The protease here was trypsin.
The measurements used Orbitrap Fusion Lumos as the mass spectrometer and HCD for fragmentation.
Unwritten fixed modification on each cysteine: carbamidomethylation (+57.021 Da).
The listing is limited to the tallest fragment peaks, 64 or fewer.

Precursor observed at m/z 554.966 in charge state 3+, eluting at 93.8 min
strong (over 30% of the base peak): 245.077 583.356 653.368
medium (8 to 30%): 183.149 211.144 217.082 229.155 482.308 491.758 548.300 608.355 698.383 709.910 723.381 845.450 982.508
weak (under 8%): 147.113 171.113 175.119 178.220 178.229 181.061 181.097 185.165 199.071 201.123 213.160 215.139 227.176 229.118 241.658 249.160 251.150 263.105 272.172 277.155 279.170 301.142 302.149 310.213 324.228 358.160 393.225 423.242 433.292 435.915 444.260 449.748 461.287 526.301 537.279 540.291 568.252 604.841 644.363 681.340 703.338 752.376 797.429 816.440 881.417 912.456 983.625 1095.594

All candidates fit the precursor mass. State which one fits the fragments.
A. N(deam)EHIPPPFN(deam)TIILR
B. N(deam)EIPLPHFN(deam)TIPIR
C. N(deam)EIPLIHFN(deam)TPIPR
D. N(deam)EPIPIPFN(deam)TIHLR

C, peptide N(deam)EIPLIHFN(deam)TPIPR. Matches (b and y ions) = 3 for A, 8 for B, 16 for C and 4 for D.

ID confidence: 0.98
Peaks accounted for:
| m/z | ion |
|---|---|
| 653.368 | y11(2+) |
| 245.077 | b2 |
| 583.356 | y5 |
| 217.082 | a2 |
| 845.450 | y7 |
| 491.758 | y8(2+) |
| 982.508 | y8 |
| 211.144 | int. IP |
| 698.383 | y6 |
| 709.910 | y12(2+) |
| 482.308 | y4 |
| 548.300 | y9(2+) |
| 723.381 | int. PLIHFN(deam) |
| 183.149 | int. IP-CO |
| 608.355 | int. PLIHF |
| 358.160 | b3 |
| 324.228 | int. IPL |
| 175.119 | y1 |
| 461.287 | int. PLIH |
| 644.363 | y11-H2O(2+) |
| 272.172 | y2 |
| 604.841 | y10(2+) |
| 435.915 | y11(3+) |
| 1095.594 | y9 |
| 241.658 | y4(2+) |
| 251.150 | int. IH |
| 227.176 | int. LI |